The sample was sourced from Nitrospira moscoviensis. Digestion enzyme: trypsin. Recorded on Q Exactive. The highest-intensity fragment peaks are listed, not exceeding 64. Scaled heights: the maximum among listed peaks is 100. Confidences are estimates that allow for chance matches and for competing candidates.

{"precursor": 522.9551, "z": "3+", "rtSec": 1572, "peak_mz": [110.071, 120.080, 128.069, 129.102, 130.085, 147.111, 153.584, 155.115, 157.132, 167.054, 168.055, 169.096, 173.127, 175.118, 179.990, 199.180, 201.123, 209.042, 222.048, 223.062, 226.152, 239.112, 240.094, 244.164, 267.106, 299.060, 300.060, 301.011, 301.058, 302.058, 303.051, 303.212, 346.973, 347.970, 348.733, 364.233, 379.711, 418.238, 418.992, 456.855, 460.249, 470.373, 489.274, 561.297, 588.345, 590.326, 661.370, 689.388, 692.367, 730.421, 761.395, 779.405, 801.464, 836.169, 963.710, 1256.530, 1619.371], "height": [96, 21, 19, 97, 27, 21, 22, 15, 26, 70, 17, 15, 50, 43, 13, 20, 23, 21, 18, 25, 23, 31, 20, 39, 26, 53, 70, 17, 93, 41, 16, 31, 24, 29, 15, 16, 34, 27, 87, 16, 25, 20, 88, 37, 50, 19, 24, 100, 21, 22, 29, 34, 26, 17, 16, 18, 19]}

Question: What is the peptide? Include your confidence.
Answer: LLHEAGASVTVADRK
Match probability: 99%

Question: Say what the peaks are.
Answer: 689.39 [y6], 129.10 [y1-H2O], 110.07 [Imm-H], 489.27 [y4], 588.35 [y5], 779.41 [b8], 303.21 [y2], 761.40 [b8-H2O], 418.24 [y3], 130.09 [y1-NH3], 692.37 [b7], 147.11 [y1], 199.18 [a2], 364.23 [b3]

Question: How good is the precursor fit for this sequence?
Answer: The expected m/z is 522.9581, making the error -5.8 ppm.

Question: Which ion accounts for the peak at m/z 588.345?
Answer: Assignment for m/z 588.345: y5, i.e. the last 5 residues (VADRK), charge 1+.

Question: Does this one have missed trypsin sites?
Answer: n = 1; after R14.